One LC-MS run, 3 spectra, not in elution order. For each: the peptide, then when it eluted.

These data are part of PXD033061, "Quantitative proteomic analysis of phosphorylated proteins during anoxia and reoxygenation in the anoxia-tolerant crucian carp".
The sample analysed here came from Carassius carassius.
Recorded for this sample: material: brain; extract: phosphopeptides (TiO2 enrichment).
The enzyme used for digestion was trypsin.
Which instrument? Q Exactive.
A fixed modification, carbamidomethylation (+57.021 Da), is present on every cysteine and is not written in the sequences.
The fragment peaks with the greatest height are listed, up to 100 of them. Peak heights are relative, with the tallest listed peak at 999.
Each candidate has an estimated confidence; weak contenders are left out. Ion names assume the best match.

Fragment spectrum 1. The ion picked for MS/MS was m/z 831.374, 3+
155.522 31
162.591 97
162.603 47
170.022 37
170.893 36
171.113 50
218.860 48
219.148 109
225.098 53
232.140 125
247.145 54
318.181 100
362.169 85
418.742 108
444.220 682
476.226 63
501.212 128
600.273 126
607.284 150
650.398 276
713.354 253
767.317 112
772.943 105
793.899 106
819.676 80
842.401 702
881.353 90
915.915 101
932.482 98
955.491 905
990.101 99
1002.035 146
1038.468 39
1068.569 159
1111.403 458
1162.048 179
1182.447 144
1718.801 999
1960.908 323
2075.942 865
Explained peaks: 219.148 [int FV-CO]; 232.140 [y2]; 247.145 [int FV]; 444.220 [y4]; 501.212 [b4]; 600.273 [b5]; 607.284 [y5]; 713.354 [b6]; 767.317 [y6]; 842.401 [b7]; 881.353 [y7]; 955.491 [b8]; 1068.569 [b9]; 1111.403 [y9]; 1182.447 [y10]
Call: DTHFVLELIQNADDNCYPDGR
Match probability: 0.99
Eluted at 138.4 min

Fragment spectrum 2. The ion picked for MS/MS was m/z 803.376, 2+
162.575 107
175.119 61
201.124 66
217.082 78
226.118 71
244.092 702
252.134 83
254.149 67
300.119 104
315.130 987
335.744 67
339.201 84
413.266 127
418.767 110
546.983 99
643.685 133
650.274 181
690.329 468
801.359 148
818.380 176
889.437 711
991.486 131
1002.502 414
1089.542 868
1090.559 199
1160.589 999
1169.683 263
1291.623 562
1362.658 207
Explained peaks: 201.124 [int SL]; 244.092 [b2]; 315.130 [b3]; 690.329 [y6]; 801.359 [y7-NH3]; 818.380 [y7]; 889.437 [y8]; 1002.502 [y9]; 1089.542 [y10]; 1160.589 [y11]; 1291.623 [y12]; 1362.658 [y13]
Call: DQAMASLAQGIEDEK
Match probability: 0.99
Eluted at 90.3 min

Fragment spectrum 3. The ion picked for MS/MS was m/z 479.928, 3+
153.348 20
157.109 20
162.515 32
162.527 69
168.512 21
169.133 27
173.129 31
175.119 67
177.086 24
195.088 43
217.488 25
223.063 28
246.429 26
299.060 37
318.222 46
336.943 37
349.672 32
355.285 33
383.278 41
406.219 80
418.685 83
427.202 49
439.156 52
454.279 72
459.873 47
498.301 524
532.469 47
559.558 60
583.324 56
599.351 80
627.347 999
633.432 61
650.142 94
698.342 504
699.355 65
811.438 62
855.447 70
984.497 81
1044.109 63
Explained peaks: 195.088 [int HG]; 349.672 [y6(2+)]; 355.285 [a3]; 383.278 [b3]; 406.219 [y7(2+)]; 439.156 [int DEHG]; 454.279 [y4]; 498.301 [b4]; 583.324 [y5]; 599.351 [a5]; 627.347 [b5]; 698.342 [y6]; 811.438 [y7]; 855.447 [b7]; 984.497 [b8]
Call: RILDEIDEHGIK
Match probability: 0.99
Eluted at 47.2 min